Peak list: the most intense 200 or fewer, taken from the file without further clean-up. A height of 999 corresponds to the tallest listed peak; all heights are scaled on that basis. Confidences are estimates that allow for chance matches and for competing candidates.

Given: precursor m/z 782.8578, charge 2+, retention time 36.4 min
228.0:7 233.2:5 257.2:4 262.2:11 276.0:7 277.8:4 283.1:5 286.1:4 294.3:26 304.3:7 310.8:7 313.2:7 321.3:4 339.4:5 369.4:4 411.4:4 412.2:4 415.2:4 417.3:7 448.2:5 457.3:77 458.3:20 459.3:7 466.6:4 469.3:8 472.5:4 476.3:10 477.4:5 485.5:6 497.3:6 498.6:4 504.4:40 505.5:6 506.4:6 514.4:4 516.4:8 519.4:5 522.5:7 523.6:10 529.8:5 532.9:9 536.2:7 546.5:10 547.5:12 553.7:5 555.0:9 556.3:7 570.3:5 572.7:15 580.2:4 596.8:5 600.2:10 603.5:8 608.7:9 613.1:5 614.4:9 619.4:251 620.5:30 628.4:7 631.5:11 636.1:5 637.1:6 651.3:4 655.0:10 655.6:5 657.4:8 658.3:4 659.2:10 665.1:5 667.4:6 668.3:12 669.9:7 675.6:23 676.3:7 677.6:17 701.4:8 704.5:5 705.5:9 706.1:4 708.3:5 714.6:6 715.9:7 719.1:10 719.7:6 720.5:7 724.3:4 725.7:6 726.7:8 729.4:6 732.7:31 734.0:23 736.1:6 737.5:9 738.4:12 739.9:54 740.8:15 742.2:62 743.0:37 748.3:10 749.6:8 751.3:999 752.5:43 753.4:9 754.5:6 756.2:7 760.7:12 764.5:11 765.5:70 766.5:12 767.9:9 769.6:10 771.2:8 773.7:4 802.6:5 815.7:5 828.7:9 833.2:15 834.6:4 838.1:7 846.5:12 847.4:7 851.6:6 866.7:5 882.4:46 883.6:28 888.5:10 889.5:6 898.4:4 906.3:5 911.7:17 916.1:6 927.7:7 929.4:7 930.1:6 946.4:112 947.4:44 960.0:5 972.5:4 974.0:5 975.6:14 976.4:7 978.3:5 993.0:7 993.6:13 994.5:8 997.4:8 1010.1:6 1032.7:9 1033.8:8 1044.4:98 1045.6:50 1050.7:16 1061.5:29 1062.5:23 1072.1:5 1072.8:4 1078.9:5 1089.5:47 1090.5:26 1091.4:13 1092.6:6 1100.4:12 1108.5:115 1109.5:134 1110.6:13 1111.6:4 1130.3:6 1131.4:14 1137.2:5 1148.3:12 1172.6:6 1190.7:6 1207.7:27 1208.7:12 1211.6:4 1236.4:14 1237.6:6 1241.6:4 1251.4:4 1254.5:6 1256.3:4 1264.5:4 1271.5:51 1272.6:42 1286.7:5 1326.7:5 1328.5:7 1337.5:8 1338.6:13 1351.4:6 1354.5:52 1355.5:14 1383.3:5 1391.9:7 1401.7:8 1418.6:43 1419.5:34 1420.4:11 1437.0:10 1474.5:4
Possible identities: {"ARFEDLNM(ox)DYFK": 0.99}
PTMs: oxidation on M8 | Calculated mass: 1563.7028 Da | Mass error: -1.1 ppm | Bond coverage: 5 of 11 | Measured neutral mass: 1563.701 Da | Order taken from the database: A1-E4, L6-D9
Peak identities:
y2 +FK	294.3
y3 +Y	457.3
y7	946.4
y8 +D	1061.5
b4	504.4
b5 +D	619.4
b9	1108.5
b10 +Y	1271.5
b11 +F	1418.6
y8-17	1044.4
y3+i	458.3
b4+i	505.5
b5+i	620.5
y7+i	947.4
y8-17+i	1045.6
y8+i	1062.5
b10+i	1272.6
b11+i	1419.5

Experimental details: The sample: organism: Thraustochytrium sp; strain: ATCC 26185; material: cells; treatment: NaCl 0 g/L. Enzyme used for proteolysis: trypsin. Ion dissociation was performed by CID. Fragment masses are of low resolution, good to about 0.5 m/z.